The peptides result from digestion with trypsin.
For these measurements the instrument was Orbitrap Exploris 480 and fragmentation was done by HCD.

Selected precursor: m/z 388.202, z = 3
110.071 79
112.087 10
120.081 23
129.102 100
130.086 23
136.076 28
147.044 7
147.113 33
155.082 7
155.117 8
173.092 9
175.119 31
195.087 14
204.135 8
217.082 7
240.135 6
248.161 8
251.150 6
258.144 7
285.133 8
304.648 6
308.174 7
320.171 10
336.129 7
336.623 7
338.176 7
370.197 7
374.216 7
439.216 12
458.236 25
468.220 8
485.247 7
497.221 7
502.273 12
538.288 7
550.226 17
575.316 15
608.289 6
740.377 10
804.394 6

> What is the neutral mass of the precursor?
Result 1161.584 Da; calc: (m/z − 1.00728) × 3.

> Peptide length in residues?
9 residues long.

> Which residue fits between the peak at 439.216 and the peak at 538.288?
Delta = 99.072; match: valine (V) (residue mass 99.068).

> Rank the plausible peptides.
KVMEHVYEK - 0.99

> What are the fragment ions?
ion	m/z
y1 +K	147.113
y3 +YE	439.216
y4 +V	538.288
y5++ +H	338.176
y6 +E	804.394
y7++ +M	468.220
y1-H2O	129.102
y1-NH3	130.086
y2-H2O	258.144
b5-NH3	608.289
b5-NH3++	304.648
internal VMEH	497.221
Imm-H	110.071
Imm-Y	136.076

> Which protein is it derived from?
WD repeat-containing protein 48 (Wdr48, Q8BH57), residues 595 to 603.